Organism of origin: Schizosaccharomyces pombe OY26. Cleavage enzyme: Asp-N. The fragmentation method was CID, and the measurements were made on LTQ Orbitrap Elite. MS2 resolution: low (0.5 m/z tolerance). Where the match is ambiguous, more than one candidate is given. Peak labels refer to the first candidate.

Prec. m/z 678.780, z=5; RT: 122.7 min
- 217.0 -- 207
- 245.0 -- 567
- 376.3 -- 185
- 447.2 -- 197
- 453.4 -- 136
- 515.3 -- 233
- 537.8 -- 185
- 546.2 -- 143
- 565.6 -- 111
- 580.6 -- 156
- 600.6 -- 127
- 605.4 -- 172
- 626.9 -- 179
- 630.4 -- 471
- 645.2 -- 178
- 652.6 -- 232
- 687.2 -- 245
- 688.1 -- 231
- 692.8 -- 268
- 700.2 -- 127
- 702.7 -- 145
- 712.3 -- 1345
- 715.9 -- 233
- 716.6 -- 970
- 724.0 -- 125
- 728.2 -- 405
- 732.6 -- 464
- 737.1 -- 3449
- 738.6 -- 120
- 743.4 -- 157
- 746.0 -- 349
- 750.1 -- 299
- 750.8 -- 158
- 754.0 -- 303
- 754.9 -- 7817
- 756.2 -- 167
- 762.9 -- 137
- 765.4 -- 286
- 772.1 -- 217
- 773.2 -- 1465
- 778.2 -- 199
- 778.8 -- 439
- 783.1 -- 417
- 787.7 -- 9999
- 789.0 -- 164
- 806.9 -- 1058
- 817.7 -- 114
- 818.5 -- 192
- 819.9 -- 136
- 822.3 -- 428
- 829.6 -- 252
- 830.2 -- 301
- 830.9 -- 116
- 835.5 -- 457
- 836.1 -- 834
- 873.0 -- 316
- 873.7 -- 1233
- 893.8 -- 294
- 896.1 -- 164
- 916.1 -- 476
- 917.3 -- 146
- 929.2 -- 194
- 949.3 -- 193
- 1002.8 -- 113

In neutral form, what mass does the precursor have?
3388.864 Da, which is the difference m/z − 1.00728 multiplied by 5.

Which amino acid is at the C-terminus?
Alanine (A).

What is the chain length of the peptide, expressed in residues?
It contains 32 residues.

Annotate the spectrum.
772.1 y14 2+
893.8 y16 2+
806.9 y23 3+
245.0 b2
712.3 b21 3+
873.7 b25 3+
217.0 a2
773.2 y22 3+ or b7

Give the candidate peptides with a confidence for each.
DEMAVVKLSTGIAAFAKDADTLRTILKAKLEA
Certainty: confident, 99%
Next best: n/a

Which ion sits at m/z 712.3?
The peak at m/z 712.3 is b21 3+: the first 21 residues (DEMAVVKLSTGIAAFAKDADT), charge 3+.

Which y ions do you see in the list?
y14, y16 and y23.